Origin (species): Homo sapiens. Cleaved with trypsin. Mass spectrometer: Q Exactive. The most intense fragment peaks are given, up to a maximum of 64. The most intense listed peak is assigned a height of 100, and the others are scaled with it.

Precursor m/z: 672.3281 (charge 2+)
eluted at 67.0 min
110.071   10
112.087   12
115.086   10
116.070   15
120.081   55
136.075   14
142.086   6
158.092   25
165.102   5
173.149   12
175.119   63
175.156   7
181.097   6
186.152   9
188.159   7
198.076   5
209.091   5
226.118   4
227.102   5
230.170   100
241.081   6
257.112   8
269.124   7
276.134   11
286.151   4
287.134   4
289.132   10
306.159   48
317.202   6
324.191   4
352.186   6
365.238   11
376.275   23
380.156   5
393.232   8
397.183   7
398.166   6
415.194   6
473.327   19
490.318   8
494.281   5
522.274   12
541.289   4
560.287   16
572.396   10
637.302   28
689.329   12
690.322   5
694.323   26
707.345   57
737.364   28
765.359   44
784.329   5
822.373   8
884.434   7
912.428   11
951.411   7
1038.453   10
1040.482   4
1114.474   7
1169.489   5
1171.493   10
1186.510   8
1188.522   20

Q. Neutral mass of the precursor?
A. Evaluating 2 × (m/z − 1.00728) gives 1342.642 Da.

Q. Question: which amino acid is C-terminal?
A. R, that is, arginine.

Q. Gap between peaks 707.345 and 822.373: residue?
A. The spacing comes out at 115.028. That corresponds to asparagine (N) with deamidation, residue mass 115.027.

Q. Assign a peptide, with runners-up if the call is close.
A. (tmt)-YEN(deam)GAFQER
Confidence in the match: confident, 99%

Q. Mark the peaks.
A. 175.12 [y1], 707.35 [y6], 822.37 [y7], 951.41 [y8], 393.23 [b1], 522.27 [b2], 637.30 [b3], 694.32 [b4], 765.36 [b5], 912.43 [b6], 1040.48 [b7], 158.09 [y1-NH3], 286.15 [y2-H2O], 287.13 [y2-NH3], 415.19 [y3-NH3], 689.33 [y6-H2O], 690.32 [y6-NH3], 365.24 [a1], 494.28 [a2], 737.36 [a5], 884.43 [a6], 276.13 [internal FQ], 112.09 [imm R-NH3], 120.08 [imm F], 136.08 [imm Y], 230.17 [intact tag]

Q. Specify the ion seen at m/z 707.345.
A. That peak, m/z 707.345, is y6: the last 6 residues (GAFQER), charge 1+.